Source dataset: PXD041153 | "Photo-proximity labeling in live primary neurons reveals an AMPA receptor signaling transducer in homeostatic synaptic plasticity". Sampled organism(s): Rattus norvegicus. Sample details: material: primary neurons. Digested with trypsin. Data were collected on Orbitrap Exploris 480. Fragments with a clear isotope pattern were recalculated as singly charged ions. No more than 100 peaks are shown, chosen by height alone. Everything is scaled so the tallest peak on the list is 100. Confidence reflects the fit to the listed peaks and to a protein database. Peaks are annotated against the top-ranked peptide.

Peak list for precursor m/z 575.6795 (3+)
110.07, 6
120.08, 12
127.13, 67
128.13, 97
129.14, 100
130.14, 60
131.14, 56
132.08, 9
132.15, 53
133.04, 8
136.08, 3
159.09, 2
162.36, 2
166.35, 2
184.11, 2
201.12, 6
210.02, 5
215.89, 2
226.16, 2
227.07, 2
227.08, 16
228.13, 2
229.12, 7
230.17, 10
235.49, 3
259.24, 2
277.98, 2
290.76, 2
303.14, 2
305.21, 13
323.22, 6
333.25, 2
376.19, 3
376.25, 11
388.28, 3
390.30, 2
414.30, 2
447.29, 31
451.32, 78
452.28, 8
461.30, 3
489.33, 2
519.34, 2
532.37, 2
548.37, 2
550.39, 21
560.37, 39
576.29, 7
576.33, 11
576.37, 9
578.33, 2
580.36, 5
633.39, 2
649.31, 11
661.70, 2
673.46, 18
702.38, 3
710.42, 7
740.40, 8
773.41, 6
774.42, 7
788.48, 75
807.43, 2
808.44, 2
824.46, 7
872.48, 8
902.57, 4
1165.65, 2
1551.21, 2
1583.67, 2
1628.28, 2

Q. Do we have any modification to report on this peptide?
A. Affirmative: a TMTpro tag on the N-terminus, carbamidomethylation on C8 and a TMTpro tag on K10.

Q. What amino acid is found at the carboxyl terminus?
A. Lysine [K].

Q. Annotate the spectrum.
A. reporter ion at 127.13; reporter ion at 128.13; reporter ion at 129.14; reporter ion at 130.14; reporter ion at 131.14; reporter ion at 132.15; Imm-C(cam) at 133.04; int. LD-CO at 201.12; y(1)²⁺ at 226.16; int. IN at 228.13; int. LD at 229.12; whole tag at 305.21; b(1) at 376.25; b(2) at 447.29; y(1) at 451.32; a(3) at 532.37; y(2) at 550.39; b(3) at 560.37; b(4) at 673.46; y(3) at 710.42; b(5) at 788.48; y(4)-NH3 at 807.43; y(4) at 824.46; y(7) at 1165.65

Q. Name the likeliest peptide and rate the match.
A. (tmtpro)-AALLDINC(cam)VK(tmtpro)
Confidence: 99%